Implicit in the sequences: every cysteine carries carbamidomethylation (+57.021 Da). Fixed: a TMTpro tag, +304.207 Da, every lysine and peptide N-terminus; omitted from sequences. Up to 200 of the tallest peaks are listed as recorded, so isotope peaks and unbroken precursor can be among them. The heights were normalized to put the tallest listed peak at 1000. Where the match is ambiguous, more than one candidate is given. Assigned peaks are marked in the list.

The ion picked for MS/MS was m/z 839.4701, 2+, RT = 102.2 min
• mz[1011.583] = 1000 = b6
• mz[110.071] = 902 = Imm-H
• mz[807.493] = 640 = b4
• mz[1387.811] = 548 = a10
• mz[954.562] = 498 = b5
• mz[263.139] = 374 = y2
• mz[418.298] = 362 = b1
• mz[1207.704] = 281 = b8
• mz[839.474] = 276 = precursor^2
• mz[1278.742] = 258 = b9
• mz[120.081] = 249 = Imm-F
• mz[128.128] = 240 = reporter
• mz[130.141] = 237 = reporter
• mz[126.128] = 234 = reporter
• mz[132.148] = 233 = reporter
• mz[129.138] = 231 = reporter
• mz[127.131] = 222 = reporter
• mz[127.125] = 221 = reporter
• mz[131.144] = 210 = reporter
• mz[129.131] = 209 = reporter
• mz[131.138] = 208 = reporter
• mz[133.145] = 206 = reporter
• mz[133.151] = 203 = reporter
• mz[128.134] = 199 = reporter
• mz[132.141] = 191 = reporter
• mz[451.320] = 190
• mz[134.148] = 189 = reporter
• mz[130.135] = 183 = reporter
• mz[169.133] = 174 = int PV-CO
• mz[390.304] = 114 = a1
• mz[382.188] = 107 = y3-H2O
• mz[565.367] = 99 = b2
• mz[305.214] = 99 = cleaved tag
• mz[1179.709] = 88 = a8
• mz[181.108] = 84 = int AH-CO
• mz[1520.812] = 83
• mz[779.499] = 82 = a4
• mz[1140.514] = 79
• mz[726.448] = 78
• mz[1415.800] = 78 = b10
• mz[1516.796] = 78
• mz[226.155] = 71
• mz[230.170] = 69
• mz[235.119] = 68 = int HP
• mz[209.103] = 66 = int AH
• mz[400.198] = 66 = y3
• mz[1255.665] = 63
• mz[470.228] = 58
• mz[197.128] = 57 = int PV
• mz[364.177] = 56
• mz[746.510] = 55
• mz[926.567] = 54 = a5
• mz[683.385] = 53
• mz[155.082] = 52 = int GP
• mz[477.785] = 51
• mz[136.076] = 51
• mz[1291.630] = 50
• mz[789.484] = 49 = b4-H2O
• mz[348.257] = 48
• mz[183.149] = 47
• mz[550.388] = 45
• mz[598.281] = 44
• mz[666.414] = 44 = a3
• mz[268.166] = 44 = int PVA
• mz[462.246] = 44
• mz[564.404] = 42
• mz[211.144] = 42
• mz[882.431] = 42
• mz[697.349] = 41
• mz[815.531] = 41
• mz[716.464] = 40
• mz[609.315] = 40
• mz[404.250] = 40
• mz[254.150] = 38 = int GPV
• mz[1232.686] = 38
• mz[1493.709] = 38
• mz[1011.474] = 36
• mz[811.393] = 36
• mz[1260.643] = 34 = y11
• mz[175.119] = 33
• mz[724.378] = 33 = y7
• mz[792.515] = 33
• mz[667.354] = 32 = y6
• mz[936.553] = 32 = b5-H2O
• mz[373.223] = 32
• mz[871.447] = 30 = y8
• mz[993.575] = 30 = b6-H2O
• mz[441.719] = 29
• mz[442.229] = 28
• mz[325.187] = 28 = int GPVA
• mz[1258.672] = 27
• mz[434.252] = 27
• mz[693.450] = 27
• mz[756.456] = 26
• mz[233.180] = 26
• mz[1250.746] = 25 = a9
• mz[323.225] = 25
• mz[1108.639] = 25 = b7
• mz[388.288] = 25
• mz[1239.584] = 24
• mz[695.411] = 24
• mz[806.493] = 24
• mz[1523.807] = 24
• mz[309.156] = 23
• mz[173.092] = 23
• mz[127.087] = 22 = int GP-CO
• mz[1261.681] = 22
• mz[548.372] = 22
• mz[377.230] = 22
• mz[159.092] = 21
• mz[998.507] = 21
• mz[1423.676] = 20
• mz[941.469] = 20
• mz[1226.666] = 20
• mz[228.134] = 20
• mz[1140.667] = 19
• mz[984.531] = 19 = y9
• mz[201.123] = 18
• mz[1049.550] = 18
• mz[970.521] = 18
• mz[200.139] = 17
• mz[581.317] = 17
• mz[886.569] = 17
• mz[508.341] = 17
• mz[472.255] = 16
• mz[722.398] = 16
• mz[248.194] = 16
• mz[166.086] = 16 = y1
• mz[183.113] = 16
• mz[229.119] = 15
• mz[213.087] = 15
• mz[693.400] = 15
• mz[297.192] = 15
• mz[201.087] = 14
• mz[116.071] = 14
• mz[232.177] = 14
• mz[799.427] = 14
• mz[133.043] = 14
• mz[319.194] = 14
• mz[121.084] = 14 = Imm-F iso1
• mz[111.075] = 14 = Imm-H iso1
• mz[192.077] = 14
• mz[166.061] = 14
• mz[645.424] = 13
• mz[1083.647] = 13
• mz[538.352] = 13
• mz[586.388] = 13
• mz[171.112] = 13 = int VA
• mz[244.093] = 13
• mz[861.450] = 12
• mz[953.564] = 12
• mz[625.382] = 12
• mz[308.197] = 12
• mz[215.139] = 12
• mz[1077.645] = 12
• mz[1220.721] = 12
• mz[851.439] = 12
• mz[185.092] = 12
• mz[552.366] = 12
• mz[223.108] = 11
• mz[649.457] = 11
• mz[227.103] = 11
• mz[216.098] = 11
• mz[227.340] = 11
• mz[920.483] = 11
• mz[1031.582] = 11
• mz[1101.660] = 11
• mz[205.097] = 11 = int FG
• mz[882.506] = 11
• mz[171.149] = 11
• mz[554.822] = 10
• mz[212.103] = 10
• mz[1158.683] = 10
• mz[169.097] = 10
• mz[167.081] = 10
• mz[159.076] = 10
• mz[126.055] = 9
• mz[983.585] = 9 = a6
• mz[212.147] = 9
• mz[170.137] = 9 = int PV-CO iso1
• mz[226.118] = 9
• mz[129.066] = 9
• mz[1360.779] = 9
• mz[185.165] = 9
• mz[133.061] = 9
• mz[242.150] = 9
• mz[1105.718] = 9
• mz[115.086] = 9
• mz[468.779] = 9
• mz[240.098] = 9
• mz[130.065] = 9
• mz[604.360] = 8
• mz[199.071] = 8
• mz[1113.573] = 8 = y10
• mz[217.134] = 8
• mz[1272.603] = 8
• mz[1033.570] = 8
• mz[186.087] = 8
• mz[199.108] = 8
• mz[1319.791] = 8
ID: IFEIFGPVAHPF, 0.99
Chemical formula: C78[13C]7H121N15[15N]2O18
Calculated mass: 1676.9251 Da
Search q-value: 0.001
Observed mass: 1676.926 Da
Stretches of unproven order: none

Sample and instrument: The sample derives from Rattus norvegicus. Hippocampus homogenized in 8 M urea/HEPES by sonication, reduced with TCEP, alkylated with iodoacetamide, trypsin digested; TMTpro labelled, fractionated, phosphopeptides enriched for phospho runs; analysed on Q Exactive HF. Sample details: material: hippocampus; time: young adult (8 weeks old at start); tmt mix: ethanol gavage and water gavage rats; fraction: 21. Protein digestion was performed with trypsin. Acquisition instrument: Q Exactive HF.